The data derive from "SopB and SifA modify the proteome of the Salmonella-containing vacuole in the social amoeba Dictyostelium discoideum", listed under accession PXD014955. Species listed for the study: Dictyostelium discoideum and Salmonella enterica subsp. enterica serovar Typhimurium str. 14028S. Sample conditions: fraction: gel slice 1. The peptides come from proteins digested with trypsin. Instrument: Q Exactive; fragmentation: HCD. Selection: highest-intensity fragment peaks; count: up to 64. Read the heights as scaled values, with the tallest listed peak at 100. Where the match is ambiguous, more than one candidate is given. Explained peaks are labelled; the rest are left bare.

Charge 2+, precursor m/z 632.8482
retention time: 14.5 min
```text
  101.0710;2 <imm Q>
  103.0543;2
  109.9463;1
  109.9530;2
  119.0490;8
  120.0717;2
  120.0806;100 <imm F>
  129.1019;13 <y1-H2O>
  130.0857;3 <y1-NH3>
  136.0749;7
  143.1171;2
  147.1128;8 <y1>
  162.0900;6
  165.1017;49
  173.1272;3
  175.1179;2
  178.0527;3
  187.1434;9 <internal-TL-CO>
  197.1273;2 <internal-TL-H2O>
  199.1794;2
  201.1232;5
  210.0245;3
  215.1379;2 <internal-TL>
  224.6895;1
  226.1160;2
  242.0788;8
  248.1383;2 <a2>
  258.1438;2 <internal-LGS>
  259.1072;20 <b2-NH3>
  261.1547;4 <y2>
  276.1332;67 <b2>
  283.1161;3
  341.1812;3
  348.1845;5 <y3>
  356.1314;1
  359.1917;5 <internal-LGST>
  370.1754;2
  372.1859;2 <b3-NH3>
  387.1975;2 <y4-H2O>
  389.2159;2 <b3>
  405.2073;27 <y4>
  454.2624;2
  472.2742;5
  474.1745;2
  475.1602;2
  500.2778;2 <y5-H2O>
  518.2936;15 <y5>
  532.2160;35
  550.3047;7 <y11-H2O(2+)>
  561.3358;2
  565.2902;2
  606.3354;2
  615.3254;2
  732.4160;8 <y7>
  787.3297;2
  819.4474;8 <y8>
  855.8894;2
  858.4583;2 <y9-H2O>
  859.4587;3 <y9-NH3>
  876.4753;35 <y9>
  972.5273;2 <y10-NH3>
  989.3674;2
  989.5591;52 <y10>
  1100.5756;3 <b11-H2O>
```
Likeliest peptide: FQLGSTLIGSNK
ID confidence: almost certain
PTMs: none | Theoretical neutral mass: 1263.6823 Da | Mass error: -0.4 ppm | Bond coverage: 9 of 11 | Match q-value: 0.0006 | Protein match: Poly [ADP-ribose] polymerase (DDB_G0286613, Q54LJ4) | Residues: 284-295 | Neutral mass: 1263.682 Da | Stretches of unproven order: F1-Q2, T6-L7